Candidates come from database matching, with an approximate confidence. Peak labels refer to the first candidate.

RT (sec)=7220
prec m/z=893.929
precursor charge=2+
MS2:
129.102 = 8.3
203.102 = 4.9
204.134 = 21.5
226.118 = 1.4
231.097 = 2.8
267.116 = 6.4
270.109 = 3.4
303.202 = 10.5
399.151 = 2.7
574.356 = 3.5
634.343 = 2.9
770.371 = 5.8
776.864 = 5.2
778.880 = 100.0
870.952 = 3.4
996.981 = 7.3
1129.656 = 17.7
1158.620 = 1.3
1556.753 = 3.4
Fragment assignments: 129.102: y1-H2O, 203.102: a2, 204.134: y2, 231.097: b2, 270.109: int. PGD, 303.202: y3, 399.151: int. EPGD, 574.356: y6, 770.371: y15-NH3++, 778.880: y15++, 1158.620: y11, 1556.753: y15
Suggested sequence: TEPGDENNQDISALVGK
Conf.: very likely, 90%
Molecular formula: C73H119N21O31
Theoretical neutral mass: 1785.8381 Da
Cleavages seen: 5 of 16
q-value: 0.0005

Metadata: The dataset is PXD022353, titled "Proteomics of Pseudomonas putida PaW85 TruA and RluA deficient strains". The sample material stems from Pseudomonas putida KT2440. Conditions of this sample: strain: PaW85 (KT2440 isogenic); material: whole cells; genotype: wild type; medium: M9 glucose + casamino acids; time: mid-log phase. Protease used: trypsin. The peptides were measured on LTQ Orbitrap XL.